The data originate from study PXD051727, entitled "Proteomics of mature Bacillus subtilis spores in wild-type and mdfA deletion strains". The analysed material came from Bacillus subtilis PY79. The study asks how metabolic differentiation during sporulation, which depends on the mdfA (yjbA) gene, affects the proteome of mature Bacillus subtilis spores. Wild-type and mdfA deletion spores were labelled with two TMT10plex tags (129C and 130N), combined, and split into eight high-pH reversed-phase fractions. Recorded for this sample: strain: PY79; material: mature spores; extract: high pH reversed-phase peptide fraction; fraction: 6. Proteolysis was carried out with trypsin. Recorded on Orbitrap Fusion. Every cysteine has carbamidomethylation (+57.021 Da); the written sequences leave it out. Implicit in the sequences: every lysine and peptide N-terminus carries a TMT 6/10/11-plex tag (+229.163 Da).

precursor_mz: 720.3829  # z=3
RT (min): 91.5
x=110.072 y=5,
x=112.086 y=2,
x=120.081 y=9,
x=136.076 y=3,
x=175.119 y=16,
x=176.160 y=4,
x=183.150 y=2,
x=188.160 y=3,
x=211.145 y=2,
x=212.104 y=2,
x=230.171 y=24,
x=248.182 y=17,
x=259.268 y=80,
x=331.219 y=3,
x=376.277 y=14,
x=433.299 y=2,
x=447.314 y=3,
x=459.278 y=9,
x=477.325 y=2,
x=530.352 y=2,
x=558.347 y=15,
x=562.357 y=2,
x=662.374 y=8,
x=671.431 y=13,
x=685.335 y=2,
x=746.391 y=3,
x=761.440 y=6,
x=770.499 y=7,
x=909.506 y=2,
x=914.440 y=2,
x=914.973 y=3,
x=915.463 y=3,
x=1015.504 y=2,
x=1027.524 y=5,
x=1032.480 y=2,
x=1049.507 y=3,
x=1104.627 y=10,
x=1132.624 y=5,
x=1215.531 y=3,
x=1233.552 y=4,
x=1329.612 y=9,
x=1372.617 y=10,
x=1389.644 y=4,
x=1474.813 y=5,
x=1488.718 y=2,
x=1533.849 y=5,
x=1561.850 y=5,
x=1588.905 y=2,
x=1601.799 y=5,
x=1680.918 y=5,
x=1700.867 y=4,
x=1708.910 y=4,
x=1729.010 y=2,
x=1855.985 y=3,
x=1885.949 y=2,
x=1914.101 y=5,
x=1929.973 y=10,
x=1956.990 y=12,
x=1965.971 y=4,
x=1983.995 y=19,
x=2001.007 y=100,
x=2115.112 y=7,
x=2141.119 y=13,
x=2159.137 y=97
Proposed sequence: TQVLVPNELTQSFFER with a sodium ion in place of a proton (+21.982 Da); the site is not settled
Reliability: 0.90
Protein match: Protein RibT (ribT, P17622); Organism: Bacillus subtilis; Observed mass: 2158.127 Da
Annotation:
mz,ion
112.086,imm. R-NH3
120.081,imm. F
175.119,y1
230.171,cleaved tag
331.219,b1
459.278,b2
530.352,a3
558.347,b3
671.431,b4
685.335,y5
770.499,b5
914.440,y7
914.973,y15^2
1027.524,y8
1104.627,a8
1132.624,b8
1372.617,y11-NH3
1389.644,y11
1474.813,b11
1488.718,y12
1533.849,a12
1561.850,b12
1601.799,y13
1680.918,a13
1700.867,y14
1708.910,b13
1855.985,b14
2159.137,prec